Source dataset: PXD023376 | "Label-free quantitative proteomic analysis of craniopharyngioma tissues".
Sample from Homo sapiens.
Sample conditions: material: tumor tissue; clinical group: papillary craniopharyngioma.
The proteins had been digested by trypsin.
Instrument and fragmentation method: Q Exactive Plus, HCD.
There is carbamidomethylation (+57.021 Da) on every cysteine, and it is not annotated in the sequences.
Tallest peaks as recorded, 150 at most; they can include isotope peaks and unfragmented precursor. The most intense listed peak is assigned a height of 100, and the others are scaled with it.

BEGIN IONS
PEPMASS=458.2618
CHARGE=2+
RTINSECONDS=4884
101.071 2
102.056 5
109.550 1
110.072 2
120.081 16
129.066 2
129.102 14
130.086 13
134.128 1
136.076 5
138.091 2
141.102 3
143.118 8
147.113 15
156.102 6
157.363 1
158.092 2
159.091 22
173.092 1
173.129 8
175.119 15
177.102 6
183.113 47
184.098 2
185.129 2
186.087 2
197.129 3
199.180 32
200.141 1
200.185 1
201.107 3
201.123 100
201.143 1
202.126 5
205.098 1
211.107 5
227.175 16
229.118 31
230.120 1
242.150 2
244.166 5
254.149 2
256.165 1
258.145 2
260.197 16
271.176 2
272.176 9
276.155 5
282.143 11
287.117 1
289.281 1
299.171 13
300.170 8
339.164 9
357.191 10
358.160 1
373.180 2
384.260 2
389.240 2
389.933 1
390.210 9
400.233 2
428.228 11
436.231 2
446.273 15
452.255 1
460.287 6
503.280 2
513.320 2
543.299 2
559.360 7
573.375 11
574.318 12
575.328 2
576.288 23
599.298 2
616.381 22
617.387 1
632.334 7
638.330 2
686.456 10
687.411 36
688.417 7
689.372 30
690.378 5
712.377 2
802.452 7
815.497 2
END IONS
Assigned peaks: 102.06 E immonium | 129.10 y(1)-18 | 130.09 y(1)-17 | 147.11 y(1) | 201.12 a(2) | 202.13 a(2) isotope | 211.11 b(2)-18 | 229.12 b(2) | 230.12 b(2) isotope | 258.15 y(2)-18 | 276.16 y(2) | 299.17 int LAN | 389.24 y(3) | 503.28 y(4) | 574.32 y(5) | 687.41 y(6) | 688.42 y(6) isotope
Potential peptides:
- DLLANIEK (confidence 99%)
Mods: none
Chemical formula: C40H70N10O14
Mass error: +1.9 ppm
Backbone bonds with an ion: 6 of 7
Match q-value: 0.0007
Protein: Guanylate-binding protein 6 (GBP6, Q6ZN66)
Position in protein: 244-251
Organism: Homo sapiens
Observed mass: 914.509 Da
Another precursor seems to contribute: LLLWSQR (2+, m/z 458.27): 175.12 y(1) | 227.18 b(2) | 390.21 y(3) | 576.29 y(4) | 689.37 y(5) | 802.45 y(6)